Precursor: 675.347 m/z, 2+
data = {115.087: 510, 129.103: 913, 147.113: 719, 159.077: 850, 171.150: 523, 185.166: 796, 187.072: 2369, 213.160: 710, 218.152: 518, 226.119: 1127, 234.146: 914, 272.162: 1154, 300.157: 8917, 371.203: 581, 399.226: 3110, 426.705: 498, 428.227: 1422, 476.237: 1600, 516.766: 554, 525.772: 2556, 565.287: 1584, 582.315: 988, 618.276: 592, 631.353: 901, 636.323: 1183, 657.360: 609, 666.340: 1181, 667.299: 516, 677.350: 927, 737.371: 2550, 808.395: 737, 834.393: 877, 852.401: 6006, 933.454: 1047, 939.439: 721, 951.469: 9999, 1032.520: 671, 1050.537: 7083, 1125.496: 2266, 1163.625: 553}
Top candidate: DAIVVDTAHGHSK
Certainty: high
Close rivals: none
Modified residues: none; Share of listed intensity explained: 86%; Bonds covered: 11 of 12; Protein match: Inosine-5'-monophosphate dehydrogenase (guaB, A0A1M6CIL3); Precursor neutral mass: 1348.679 Da; Specificity: one end was not made by the enzyme; Residues whose order the peaks leave open: D1-A2
Labelled peaks:
| m/z | ion |
|---|---|
| 147.11 | y1 |
| 234.15 | y2 |
| 371.20 | y3 |
| 428.23 | y4 |
| 565.29 | y5 |
| 636.32 | y6 |
| 737.37 | y7 |
| 852.40 | y8 |
| 426.71 | y8²⁺ |
| 951.47 | y9 |
| 476.24 | y9²⁺ |
| 1050.54 | y10 |
| 525.77 | y10²⁺ |
| 1163.63 | y11 |
| 582.32 | y11²⁺ |
| 187.07 | b2 |
| 300.16 | b3 |
| 399.23 | b4 |
| 129.10 | y1-H2O |
| 834.39 | y8-H2O |
| 933.45 | y9-H2O |
| 1032.52 | y10-H2O |
| 516.77 | y10-H2O²⁺ |
| 159.08 | a2 |
| 272.16 | a3 |
| 666.34 | prec-H2O²⁺ |
| 185.17 | int IV-CO |
| 213.16 | int IV |

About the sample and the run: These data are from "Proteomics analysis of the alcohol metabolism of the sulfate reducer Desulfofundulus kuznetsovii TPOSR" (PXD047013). Organism of origin: Desulfofundulus sp. TPOSR. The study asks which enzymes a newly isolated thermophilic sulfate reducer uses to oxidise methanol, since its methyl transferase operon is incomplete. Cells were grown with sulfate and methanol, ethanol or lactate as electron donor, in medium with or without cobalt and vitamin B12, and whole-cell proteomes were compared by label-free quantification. Experimental condition: strain: TPOSR (DSM 110707); genome: GCF_011393055.1; material: cells; treatment: lactate (20 mM) as electron donor; time: mid-exponential phase. The protease here was trypsin. How were the spectra acquired? On Orbitrap Exploris 480, using HCD.